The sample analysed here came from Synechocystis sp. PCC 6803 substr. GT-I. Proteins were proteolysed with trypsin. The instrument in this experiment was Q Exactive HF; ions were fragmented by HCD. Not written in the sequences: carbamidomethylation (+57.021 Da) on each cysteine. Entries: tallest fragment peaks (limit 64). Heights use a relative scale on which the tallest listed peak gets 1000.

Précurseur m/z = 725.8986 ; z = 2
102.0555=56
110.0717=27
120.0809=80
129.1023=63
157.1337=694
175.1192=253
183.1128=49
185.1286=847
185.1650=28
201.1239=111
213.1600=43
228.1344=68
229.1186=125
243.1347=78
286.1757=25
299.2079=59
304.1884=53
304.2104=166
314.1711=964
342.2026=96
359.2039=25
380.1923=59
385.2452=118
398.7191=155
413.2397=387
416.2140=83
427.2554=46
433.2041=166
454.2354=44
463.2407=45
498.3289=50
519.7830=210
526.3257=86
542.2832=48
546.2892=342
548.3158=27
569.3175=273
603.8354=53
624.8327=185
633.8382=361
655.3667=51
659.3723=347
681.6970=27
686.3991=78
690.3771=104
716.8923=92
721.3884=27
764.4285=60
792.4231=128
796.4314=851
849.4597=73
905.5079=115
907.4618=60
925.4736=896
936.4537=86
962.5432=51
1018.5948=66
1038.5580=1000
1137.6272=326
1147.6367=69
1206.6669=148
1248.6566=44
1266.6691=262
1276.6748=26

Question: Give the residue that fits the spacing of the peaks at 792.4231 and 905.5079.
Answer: Gap 113.0848: leucine or isoleucine (L/I), residue mass 113.0841.

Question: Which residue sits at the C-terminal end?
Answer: R = arginine.

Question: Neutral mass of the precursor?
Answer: That works out to 1449.783 Da: (m/z − 1.00728) × 2.

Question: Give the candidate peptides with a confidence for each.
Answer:
1) ALEVLEHLLEER, 0.99

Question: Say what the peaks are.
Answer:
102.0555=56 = immonium E
110.0717=27 = immonium H
120.0809=80 = ?
129.1023=63 = ?
157.1337=694 = a2
175.1192=253 = y1
183.1128=49 = ?
185.1286=847 = b2
185.1650=28 = internal VL-CO
201.1239=111 = internal EV-CO
213.1600=43 = internal VL
228.1344=68 = ?
229.1186=125 = internal EV
243.1347=78 = internal LE
286.1757=25 = a3
299.2079=59 = ?
304.1884=53 = ?
304.2104=166 = ?
314.1711=964 = b3
342.2026=96 = internal LEV
359.2039=25 = ?
380.1923=59 = internal LEH
385.2452=118 = a4
398.7191=155 = y6^2
413.2397=387 = b4
416.2140=83 = ?
427.2554=46 = ?
433.2041=166 = y3
454.2354=44 = y7-H2O^2
463.2407=45 = y7^2
498.3289=50 = a5
519.7830=210 = y8^2
526.3257=86 = b5
542.2832=48 = ?
546.2892=342 = y4
548.3158=27 = ?
569.3175=273 = y9^2
603.8354=53 = ?
624.8327=185 = y10-H2O^2
633.8382=361 = y10^2
655.3667=51 = b6
659.3723=347 = y5
681.6970=27 = ?
686.3991=78 = ?
690.3771=104 = y11^2
716.8923=92 = precursor-H2O^2
721.3884=27 = ?
764.4285=60 = a7
792.4231=128 = b7
796.4314=851 = y6
849.4597=73 = ?
905.5079=115 = b8
907.4618=60 = y7-H2O
925.4736=896 = y7
936.4537=86 = ?
962.5432=51 = ?
1018.5948=66 = b9
1038.5580=1000 = y8
1137.6272=326 = y9
1147.6367=69 = b10
1206.6669=148 = ?
1248.6566=44 = y10-H2O
1266.6691=262 = y10
1276.6748=26 = b11

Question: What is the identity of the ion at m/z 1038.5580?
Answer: The signal at m/z 1038.5580 corresponds to y8, namely the last 8 residues (LEHLLEER), charge 1+.